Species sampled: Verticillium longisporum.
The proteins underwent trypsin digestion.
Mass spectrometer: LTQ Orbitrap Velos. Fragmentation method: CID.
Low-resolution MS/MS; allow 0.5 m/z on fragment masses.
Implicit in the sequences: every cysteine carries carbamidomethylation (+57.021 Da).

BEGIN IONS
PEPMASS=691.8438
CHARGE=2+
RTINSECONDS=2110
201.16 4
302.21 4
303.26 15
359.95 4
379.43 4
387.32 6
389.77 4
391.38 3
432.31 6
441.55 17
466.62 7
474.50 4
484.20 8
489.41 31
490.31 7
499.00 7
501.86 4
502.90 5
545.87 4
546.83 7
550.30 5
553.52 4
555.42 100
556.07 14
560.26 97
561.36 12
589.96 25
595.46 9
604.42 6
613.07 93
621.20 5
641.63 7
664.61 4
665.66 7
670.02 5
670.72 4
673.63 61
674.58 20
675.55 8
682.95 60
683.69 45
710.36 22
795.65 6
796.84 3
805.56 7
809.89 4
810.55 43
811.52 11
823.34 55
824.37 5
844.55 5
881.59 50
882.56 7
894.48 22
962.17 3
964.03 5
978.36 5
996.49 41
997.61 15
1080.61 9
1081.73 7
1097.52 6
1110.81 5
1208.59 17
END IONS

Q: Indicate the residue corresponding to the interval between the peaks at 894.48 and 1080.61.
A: The residue mass of tryptophan (W) is 186.08, which matches the gap of 186.13.

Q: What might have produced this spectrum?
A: TGDLDAHIAWQR (almost certain)

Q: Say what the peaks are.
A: 303.26 y2 | 387.32 b4 | 441.55 y7++ | 484.20 b5-H2O | 489.41 y3 | 490.31 y3 isotope | 499.00 y8++ | 555.42 y9++ | 560.26 y4 | 561.36 y4 isotope | 613.07 y10++ | 641.63 y11++ | 673.63 y5 | 674.58 y5 isotope | 682.95 precursor-H2O++ | 710.36 b7 | 805.56 b8-H2O | 810.55 y6 | 811.52 y6 isotope | 823.34 b8 | 824.37 b8 isotope | 881.59 y7 | 882.56 y7 isotope | 894.48 b9 | 996.49 y8 | 997.61 y8 isotope | 1080.61 b10 | 1081.73 b10 isotope | 1208.59 b11

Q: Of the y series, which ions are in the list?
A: y2, y3, y4, y5, y6, y7, y8, y9, y10 and y11.

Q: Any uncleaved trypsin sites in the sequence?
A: No site was missed.

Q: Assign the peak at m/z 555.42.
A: The peak at m/z 555.42 belongs to y9++, i.e. the last 9 residues (LDAHIAWQR), charge 2+.

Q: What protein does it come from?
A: Extracellular serine-rich protein (BN1708_003837, A0A0G4LRH9), residues 434 to 445; number of other genes with the same peptide: 5.